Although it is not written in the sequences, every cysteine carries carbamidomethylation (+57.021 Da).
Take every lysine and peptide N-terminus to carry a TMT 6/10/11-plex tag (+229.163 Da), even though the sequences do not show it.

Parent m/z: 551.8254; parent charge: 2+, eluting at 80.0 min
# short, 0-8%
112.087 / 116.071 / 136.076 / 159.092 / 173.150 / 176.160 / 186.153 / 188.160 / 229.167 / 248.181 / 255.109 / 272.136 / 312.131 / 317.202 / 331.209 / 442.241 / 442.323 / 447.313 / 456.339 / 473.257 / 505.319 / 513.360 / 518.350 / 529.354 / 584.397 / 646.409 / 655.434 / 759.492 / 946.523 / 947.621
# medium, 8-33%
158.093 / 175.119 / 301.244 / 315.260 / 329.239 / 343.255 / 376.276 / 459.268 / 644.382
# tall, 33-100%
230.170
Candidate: VLSDLGNR, 98%
Theoretical neutral mass: 1101.6345 Da
Share of listed intensity explained: 59%
Bonds covered: 5 of 7
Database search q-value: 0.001
Measured neutral mass: 1101.636 Da
Ion assignments: whole tag (230.170), y4 (459.268), y1 (175.119), b4 (644.382), b1 (329.239), a1 (301.244), y1-17 (158.093), b2 (442.323), y4-17 (442.241), immonium R-17 (112.087), y2-17 (272.136), b3 (529.354)

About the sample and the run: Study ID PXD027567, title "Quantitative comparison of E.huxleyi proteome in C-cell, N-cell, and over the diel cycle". Sample source (organism): Emiliania huxleyi. The digesting enzyme was trypsin. For these measurements the instrument was Q Exactive HF and fragmentation was done by HCD.